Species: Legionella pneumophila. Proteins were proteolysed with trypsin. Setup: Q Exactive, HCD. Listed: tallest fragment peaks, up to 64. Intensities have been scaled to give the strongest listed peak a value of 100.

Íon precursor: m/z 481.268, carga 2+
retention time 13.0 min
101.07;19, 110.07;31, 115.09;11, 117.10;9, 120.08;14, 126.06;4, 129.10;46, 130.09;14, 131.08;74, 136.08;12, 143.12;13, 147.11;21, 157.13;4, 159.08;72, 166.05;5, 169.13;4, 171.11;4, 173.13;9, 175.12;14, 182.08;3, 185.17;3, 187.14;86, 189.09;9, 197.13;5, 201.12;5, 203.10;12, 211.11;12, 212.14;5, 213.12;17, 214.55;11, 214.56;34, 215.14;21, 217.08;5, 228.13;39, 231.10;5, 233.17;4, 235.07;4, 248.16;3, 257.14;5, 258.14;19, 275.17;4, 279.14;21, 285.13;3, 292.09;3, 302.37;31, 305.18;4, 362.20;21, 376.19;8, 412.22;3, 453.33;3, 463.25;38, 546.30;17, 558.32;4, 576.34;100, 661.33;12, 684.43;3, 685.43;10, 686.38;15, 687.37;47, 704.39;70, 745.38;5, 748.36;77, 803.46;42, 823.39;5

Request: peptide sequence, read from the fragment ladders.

Precursor m/z 481.268 at 2+ works out to 960.521 Da neutral mass.

y series, read from the C-terminus, beginning at water plus a proton (19.018):
y1 147.11: +128.09 = K
y2 248.16: +101.05 = T
y3 305.18: +57.02 = G
y4 362.20: +57.02 = G
y5 463.25: +101.05 = T
y6 576.34: +113.09 = L/I
y7 704.39: +128.05 = Q
y8 803.46: +99.07 = V
Taking the last y ion from MH+ leaves 158.07 = perhaps A + S, or G + T (order unknown)

Take a proton (1.007) as the start and read the b series from the N-terminus:
b2 159.08: +158.07 = perhaps A + S, or G + T (order unknown)
b3 258.14: +99.06 = V

These singly charged ions give only part of the sequence: {158.07}VQLTGGTK. Each L may be isoleucine.

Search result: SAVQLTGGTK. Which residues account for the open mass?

158.07 = SA (calculated 158.069)
Its calculated mass is 960.524 Da, and the precursor gives 960.521.

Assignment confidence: 99%
Fragment annotation: [(101.07, "Imm-Q"), (129.10, "y1-H2O"), (130.09, "y1-NH3"), (131.08, "a2"), (143.12, "internal-AV-CO"), (147.11, "y1"), (159.08, "b2"), (171.11, "internal-AV"), (187.14, "internal-LT-CO"), (197.13, "internal-LT-H2O"), (215.14, "internal-LT"), (228.13, "internal-VQ"), (248.16, "y2"), (258.14, "b3"), (305.18, "y3"), (362.20, "y4"), (463.25, "y5"), (558.32, "y6-H2O"), (576.34, "y6"), (686.38, "y7-H2O"), (687.37, "y7-NH3"), (704.39, "y7"), (803.46, "y8")]